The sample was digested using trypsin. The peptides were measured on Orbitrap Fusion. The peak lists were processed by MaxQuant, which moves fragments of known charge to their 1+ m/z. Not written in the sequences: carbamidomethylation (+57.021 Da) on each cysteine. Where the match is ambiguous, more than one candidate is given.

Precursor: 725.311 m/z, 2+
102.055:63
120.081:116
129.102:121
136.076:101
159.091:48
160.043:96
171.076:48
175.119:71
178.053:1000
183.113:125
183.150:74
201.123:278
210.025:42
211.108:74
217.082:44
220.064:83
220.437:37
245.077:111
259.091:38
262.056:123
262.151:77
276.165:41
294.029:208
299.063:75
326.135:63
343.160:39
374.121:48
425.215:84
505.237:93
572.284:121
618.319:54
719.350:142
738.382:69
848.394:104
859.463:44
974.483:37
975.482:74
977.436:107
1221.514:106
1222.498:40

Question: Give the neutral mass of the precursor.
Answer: Result 1448.607 Da; calc: (m/z − 1.00728) × 2.

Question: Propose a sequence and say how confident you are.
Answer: EVDEEEFFYSR
How sure: secure, 99%

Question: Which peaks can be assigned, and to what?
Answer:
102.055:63 [a1]
120.081:116 [Imm-F]
129.102:121 [n/a]
136.076:101 [Imm-Y]
159.091:48 [n/a]
160.043:96 [n/a]
171.076:48 [n/a]
175.119:71 [y1]
178.053:1000 [n/a]
183.113:125 [n/a]
183.150:74 [n/a]
201.123:278 [a2]
210.025:42 [n/a]
211.108:74 [b2-18]
217.082:44 [n/a]
220.064:83 [n/a]
220.437:37 [n/a]
245.077:111 [n/a]
259.091:38 [n/a]
262.056:123 [n/a]
262.151:77 [y2]
276.165:41 [n/a]
294.029:208 [n/a]
299.063:75 [n/a]
326.135:63 [b3-18]
343.160:39 [n/a]
374.121:48 [internal DEE]
425.215:84 [y3]
505.237:93 [n/a]
572.284:121 [y4]
618.319:54 [n/a]
719.350:142 [y5]
738.382:69 [n/a]
848.394:104 [y6]
859.463:44 [n/a]
974.483:37 [n/a]
975.482:74 [n/a]
977.436:107 [y7]
1221.514:106 [y9]
1222.498:40 [n/a]